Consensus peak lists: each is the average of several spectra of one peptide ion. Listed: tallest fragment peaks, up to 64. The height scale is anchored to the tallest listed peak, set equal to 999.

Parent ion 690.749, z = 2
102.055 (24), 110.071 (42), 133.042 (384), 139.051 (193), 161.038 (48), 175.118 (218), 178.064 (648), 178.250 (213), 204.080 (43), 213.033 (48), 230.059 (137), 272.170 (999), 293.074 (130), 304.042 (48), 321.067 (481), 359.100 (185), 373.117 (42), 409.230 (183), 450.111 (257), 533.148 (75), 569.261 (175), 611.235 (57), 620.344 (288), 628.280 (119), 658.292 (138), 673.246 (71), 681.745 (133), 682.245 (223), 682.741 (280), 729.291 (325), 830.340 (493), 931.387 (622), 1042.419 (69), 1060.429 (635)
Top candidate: C(cam)C(cam)ETTC(cam)C(cam)HPR (very high, 99%)
Chemical formula: C50H81N19O19S4
Theoretical neutral mass: 1379.4839 Da
Intensity explained: 65%
Order taken from the database: none
Marked peaks: 272.170 [y2]; 1060.429 [y8]; 931.387 [y7]; 830.340 [y6]; 321.067 [b2]; 133.042 [a1]; 729.291 [y5]; 450.111 [b3]; 175.118 [y1]; 409.230 [y3]; 569.261 [y4]; 681.745 [precursor-H2O^2]; 293.074 [a2]; 533.148 [b4-H2O]; 1042.419 [y8-H2O]; 110.071 [Imm-H]; 102.055 [Imm-E]

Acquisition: The analysed material came from Homo sapiens. Peptides were fragmented with HCD.